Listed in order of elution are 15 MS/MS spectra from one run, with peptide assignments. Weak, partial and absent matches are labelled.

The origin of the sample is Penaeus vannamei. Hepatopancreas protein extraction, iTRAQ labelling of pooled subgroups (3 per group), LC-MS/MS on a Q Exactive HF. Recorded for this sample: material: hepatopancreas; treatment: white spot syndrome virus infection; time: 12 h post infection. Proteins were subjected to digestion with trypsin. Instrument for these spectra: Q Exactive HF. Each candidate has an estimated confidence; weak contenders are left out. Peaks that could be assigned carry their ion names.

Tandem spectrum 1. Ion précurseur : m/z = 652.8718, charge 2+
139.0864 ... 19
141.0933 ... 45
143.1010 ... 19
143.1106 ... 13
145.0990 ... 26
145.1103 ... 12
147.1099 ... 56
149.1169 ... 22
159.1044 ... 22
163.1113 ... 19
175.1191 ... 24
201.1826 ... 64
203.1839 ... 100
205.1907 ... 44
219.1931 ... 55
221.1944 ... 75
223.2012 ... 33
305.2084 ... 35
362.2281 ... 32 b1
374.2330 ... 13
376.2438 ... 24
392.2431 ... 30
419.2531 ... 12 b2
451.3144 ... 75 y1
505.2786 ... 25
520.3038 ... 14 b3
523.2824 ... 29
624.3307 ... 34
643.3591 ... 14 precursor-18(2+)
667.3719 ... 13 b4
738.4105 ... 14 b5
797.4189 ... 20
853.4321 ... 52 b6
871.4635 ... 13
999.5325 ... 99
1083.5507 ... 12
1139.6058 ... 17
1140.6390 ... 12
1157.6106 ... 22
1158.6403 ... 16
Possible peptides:
#1 (itraq8)-GGTFADK(itraq8) via the M+1 peak: 90%

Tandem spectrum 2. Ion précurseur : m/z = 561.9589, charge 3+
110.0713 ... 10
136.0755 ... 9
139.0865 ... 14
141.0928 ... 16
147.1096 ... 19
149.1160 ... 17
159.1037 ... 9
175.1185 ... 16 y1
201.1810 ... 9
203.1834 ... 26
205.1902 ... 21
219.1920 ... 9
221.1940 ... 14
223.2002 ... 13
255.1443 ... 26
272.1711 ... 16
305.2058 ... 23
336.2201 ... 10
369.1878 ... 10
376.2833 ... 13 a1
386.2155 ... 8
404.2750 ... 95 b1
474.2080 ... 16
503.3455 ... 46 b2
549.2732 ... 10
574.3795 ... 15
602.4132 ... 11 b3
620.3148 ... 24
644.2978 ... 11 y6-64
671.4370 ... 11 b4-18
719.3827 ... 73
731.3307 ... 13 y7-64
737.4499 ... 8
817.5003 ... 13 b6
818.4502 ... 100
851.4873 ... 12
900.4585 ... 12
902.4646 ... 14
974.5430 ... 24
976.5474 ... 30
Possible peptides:
#1 (itraq8)-VVVSAGASGAEEM(ox)R via the M+1 peak: 65%

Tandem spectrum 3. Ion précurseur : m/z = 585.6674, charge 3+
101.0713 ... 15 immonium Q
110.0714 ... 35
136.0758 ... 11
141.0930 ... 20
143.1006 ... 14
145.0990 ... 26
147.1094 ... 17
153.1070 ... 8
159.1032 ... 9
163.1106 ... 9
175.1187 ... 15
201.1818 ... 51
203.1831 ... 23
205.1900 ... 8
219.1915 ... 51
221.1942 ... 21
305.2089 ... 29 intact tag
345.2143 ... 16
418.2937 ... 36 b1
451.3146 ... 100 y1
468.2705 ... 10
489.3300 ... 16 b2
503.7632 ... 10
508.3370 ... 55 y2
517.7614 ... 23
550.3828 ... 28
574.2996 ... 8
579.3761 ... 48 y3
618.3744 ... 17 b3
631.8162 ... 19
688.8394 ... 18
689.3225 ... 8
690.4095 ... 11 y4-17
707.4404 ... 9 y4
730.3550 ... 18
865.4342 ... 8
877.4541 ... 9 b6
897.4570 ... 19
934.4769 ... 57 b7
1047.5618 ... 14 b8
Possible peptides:
#1 (itraq8)-IAEGSDGLQAGK(itraq8) via the M+1 peak: 99%

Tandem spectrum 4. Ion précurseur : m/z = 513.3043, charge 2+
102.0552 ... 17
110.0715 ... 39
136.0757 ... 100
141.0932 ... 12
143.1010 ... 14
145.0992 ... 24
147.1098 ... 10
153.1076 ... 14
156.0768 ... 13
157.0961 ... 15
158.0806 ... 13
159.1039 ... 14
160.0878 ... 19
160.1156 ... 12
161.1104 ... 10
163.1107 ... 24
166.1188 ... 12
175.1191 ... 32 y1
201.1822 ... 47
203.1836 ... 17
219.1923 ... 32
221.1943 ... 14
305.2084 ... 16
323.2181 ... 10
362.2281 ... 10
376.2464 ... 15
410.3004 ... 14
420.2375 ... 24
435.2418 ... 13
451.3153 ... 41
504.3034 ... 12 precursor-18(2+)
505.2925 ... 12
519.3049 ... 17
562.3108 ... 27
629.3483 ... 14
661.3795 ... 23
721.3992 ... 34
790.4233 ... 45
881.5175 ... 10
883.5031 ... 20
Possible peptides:
#1 (itraq8)-TAGIFGR: 30%

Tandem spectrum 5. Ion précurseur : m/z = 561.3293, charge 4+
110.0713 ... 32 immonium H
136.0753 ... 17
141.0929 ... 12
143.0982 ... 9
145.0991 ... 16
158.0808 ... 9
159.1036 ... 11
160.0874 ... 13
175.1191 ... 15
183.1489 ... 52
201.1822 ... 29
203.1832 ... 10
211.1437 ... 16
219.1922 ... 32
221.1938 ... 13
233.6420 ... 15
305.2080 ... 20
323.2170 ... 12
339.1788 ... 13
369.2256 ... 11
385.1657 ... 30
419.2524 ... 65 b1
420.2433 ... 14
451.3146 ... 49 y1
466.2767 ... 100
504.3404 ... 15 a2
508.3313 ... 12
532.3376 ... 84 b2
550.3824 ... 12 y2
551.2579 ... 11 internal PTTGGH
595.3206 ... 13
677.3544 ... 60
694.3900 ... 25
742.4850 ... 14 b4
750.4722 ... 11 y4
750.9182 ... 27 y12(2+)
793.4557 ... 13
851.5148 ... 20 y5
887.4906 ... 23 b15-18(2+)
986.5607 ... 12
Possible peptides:
#1 (itraq8)-NIPLPTTGGHVTAEVK(itraq8): 90%

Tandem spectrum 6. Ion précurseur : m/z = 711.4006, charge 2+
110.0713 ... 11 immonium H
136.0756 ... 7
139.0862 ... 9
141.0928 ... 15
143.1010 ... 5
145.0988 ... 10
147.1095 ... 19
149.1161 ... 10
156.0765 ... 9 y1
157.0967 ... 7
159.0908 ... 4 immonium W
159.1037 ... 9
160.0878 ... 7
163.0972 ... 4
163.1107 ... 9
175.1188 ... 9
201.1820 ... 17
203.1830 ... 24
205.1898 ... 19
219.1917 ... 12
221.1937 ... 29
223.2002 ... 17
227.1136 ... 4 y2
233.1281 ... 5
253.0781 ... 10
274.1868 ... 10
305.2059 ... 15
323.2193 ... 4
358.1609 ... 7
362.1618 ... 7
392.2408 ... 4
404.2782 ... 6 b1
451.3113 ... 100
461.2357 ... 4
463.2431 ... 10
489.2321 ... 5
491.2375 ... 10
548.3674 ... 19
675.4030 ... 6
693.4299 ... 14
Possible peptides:
#1 (itraq8)-VAIGHWQVAH: 40%
#2 (itraq8)-VEGRVTWNR via the M+1 peak: 5%
Another sequence also explains some of the peaks.

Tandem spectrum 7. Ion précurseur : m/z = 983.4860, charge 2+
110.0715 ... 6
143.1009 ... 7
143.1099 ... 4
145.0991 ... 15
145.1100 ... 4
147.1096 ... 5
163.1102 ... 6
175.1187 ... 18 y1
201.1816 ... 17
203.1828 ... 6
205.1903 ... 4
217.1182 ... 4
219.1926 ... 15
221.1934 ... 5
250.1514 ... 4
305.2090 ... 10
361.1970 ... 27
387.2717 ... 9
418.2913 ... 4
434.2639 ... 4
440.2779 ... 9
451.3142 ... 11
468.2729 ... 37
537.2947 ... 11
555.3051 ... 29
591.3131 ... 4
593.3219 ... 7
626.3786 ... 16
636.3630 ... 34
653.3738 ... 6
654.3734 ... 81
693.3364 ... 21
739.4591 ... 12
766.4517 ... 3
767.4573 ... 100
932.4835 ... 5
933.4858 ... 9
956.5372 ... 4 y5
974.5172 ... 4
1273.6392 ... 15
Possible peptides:
#1 TGNC(cam)WLYDSDK(itraq8)FR: 35%
#2 (itraq8)-EGSGRASNGAGREGGSGR: 20%
Another sequence also explains some of the peaks.

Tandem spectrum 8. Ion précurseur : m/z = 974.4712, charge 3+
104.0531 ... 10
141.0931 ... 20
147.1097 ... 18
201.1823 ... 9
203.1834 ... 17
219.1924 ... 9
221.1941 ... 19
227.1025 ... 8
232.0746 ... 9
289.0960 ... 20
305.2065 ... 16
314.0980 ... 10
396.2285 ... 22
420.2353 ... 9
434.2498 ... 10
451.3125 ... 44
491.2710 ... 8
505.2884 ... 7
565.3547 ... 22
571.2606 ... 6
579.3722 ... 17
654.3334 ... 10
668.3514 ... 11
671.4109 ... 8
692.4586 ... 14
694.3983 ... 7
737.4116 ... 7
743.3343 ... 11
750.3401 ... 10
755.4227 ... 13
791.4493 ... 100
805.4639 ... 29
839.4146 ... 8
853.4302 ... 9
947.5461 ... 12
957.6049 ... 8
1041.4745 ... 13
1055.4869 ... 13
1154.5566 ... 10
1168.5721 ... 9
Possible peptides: no confident match

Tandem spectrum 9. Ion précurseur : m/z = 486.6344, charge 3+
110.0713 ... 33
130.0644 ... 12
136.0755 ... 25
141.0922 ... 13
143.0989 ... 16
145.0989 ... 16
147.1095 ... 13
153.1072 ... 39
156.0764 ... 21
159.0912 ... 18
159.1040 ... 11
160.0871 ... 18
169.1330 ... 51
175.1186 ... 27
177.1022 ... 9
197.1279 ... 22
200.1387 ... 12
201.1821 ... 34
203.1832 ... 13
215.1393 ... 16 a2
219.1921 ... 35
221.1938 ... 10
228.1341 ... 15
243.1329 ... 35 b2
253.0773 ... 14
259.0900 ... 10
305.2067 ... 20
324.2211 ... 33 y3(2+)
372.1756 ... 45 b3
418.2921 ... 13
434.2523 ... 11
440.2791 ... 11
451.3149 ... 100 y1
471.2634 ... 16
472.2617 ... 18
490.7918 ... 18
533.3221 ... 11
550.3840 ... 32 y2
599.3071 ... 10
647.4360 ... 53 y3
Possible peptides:
#1 IEELINVPVK(itraq8): 99%

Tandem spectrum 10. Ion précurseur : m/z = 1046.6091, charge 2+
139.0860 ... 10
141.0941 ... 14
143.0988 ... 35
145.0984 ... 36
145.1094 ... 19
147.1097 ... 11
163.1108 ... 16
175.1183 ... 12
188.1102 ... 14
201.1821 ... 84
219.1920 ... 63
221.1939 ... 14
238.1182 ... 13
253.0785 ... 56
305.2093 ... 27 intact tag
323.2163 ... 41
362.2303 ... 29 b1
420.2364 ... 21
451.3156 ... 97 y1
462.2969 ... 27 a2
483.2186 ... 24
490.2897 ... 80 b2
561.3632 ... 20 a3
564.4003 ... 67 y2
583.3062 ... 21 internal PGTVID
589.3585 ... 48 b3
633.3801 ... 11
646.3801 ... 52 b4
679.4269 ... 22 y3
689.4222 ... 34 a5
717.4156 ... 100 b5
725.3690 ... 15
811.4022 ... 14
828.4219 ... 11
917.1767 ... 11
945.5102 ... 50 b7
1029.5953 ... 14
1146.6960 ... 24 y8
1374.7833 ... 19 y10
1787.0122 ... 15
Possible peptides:
#1 (itraq8)-GQVGAPMPGTVIDIK(itraq8) via the M+1 peak: 99%

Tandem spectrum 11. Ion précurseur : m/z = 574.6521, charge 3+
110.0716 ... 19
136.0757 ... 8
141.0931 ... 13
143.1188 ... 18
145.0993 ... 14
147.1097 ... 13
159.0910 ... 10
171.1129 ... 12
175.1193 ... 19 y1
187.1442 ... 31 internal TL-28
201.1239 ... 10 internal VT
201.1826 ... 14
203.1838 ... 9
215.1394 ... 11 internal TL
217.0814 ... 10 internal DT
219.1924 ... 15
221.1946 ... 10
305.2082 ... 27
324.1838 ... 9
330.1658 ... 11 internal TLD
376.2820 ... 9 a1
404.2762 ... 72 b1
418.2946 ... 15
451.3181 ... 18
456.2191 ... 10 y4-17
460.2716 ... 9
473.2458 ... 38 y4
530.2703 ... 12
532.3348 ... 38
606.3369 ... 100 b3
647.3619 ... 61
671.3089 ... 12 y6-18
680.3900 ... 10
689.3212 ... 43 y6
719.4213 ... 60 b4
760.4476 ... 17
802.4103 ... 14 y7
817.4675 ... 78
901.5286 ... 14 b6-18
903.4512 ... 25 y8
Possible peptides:
#1 (itraq8)-VSDLVTLDTPSNR via the M+1 peak: 99%

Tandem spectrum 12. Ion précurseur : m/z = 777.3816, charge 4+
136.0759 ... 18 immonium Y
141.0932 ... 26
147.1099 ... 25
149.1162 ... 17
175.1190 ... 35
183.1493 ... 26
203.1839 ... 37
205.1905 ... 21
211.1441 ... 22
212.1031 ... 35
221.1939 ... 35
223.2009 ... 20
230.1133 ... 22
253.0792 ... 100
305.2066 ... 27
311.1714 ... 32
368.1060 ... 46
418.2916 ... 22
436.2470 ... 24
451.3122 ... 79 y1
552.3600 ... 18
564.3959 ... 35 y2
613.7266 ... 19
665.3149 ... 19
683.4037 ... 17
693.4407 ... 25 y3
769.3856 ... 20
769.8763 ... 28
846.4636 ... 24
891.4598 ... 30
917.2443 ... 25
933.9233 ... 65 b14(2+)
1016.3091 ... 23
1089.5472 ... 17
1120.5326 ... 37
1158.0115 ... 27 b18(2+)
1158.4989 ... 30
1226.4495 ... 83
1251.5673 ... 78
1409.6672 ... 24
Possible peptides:
#1 (itraq8)-AGSDFSTRPYSYDDFEGDVELK(itraq8): 60%

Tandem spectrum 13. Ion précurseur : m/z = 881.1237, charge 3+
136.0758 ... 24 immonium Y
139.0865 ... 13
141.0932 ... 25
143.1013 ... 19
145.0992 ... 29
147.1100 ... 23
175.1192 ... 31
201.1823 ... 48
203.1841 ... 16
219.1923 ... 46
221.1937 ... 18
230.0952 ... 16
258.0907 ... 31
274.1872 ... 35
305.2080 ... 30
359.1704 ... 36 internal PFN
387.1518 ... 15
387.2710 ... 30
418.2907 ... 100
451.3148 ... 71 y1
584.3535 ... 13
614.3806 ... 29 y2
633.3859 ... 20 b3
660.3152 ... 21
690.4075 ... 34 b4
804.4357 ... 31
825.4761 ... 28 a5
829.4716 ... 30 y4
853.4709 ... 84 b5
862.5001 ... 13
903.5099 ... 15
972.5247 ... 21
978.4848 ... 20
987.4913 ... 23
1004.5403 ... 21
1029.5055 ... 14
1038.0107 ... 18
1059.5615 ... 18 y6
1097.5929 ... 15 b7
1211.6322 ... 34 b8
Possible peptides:
#1 (itraq8)-SLQGYPFNPC(cam)LTESQYK(itraq8) via the M+1 peak: 98%

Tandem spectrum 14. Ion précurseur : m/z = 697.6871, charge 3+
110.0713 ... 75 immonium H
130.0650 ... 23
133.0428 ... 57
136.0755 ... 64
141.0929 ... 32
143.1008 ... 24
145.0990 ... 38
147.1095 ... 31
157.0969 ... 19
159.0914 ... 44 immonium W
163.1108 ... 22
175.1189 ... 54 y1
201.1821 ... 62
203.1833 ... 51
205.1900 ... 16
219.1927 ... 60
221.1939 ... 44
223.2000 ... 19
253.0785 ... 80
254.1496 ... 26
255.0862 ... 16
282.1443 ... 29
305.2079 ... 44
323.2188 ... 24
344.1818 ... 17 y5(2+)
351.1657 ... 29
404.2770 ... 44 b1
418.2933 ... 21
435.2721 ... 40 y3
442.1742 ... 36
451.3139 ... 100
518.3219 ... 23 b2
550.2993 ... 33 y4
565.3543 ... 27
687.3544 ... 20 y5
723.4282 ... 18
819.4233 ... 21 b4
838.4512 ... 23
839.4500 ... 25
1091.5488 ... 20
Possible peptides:
#1 (itraq8)-VNWDQSAEGIHN(deam)FIR: 99%

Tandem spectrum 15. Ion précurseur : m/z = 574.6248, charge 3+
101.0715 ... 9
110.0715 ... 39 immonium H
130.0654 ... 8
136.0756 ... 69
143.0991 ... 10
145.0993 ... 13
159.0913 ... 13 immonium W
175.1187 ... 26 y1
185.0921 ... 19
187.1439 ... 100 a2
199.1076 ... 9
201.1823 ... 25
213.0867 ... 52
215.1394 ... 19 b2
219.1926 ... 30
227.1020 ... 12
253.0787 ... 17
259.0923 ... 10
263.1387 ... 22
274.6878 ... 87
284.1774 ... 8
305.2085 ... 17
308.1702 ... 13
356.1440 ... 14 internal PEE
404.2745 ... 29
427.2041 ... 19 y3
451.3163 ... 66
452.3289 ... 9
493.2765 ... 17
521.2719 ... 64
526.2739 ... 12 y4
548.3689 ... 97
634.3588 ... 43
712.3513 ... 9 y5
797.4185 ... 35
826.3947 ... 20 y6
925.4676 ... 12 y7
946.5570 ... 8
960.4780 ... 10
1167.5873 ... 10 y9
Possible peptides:
#1 TINPEELVNWVHDR: 98%